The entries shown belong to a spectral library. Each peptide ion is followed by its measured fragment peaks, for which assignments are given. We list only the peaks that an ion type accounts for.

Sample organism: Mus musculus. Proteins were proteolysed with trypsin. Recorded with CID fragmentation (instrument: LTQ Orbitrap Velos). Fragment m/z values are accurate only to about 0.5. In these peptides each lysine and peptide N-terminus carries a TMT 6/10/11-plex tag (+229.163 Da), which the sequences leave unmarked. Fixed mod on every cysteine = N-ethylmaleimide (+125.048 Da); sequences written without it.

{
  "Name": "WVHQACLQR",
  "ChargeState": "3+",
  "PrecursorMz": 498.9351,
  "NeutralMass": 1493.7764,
  "MZ": [175.1, 286.1, 303.3, 326.8, 390.7, 416.2, 422.2, 426.3, 490.7, 493.3, 515.4, 516.4, 540.3, 596.8, 624.4, 644.3, 645.3, 652.3, 653.3, 660.9, 715.3, 716.3, 843.4, 844.4],
  "abundance": [4, 3, 10, 27, 76, 15, 7, 31, 11, 100, 33, 3, 12, 6, 6, 36, 6, 69, 9, 12, 80, 16, 39, 5],
  "annotation": ["y1", "y2-NH3", "y2", "b3++", "b4++", "y3 or b1", "y6++", "b5++", "y7++", "prec-H2O+++", "b2", "b2 isotope", "y8++ or b6++", "b7++", "a3", "y4", "y4 isotope", "b3", "b3 isotope", "b8++", "y5", "y5 isotope", "y6", "y6 isotope"]
}
Confidence: 99%